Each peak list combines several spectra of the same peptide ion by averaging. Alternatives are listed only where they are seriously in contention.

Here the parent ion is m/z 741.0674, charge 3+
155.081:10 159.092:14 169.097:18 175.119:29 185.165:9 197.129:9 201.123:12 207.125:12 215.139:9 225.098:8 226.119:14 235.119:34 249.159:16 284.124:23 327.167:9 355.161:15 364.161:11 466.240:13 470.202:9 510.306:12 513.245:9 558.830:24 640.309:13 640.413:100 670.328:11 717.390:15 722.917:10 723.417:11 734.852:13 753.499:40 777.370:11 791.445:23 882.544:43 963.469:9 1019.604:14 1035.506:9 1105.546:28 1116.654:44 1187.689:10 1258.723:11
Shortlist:
* APGEWVHSVAAPHELPALLAR [99%]
Bonds covered: 14 of 20
From protein: Sensor histidine kinase RcsC (rcsC, P0DMC5)
Location: 777-797
Species: Escherichia coli
Stretches of unproven order: W5-V6, S8-V9, P16-A20
Annotation:
y1	175.119
y6	640.413
y7	753.499
y8	882.544
y9	1019.604
y9²⁺	510.306
y10	1116.654
y10²⁺	558.830
y11	1187.689
y12	1258.723
y14²⁺	722.917
y15²⁺	791.445
y20³⁺	717.390
b2	169.097
b3	226.119
b4	355.161
b6	640.309
b7	777.370
b9	963.469
b11	1105.546
b13²⁺	670.328
b14²⁺	734.852
a4	327.167
int(PG)	155.081
int(PH-CO)	207.125
int(HS)	225.098
int(PH)	235.119
int(PGE)	284.124
int(PHE)	364.161
int(PGEW)	470.202
immonium W	159.092
y14²⁺ 13C	723.417

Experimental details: The sample was prepared from Escherichia coli. Which fragmentation method? HCD.